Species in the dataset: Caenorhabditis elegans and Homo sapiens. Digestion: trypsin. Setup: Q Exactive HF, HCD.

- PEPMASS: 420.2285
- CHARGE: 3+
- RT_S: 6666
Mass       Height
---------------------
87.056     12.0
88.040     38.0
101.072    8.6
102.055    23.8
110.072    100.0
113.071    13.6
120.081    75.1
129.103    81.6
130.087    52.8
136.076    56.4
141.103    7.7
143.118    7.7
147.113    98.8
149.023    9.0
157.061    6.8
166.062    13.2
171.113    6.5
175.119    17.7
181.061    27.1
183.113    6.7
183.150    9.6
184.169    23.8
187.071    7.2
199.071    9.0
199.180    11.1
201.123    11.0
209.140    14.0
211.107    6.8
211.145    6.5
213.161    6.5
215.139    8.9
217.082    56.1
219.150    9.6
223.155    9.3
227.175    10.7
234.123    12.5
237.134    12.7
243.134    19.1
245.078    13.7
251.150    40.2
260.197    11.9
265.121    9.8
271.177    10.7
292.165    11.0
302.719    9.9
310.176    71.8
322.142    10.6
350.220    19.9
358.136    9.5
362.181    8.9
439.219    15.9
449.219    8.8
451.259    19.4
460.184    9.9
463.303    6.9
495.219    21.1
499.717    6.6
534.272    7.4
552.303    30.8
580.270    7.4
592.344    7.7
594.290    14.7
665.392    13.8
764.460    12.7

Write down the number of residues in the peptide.
The peptide is 10 residues long.

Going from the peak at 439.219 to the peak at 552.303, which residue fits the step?
With a residue mass of 113.084, leucine or isoleucine (L/I) matches the gap of 113.084.

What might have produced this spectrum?
DELHVILEYK (confidence 99%)

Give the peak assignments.
88.040 = a1, 102.055 = imm E, 110.072 = imm H, 129.103 = y1-H2O, 130.087 = y1-NH3, 136.076 = imm Y, 147.113 = y1, 199.180 = int IL-CO, 209.140 = int HV-CO, 211.107 = y3-H2O^2, 213.161 = int VI, 215.139 = int EL-CO, 217.082 = a2, 223.155 = int LH-CO, 227.175 = int IL, 237.134 = int HV, 243.134 = int EL, 245.078 = b2, 251.150 = int LH, 292.165 = y2-H2O, 310.176 = y2, 350.220 = int LHV, 439.219 = y3, 451.259 = y7^2, 463.303 = int LHVI, 495.219 = b4, 552.303 = y4, 594.290 = b5, 665.392 = y5, 764.460 = y6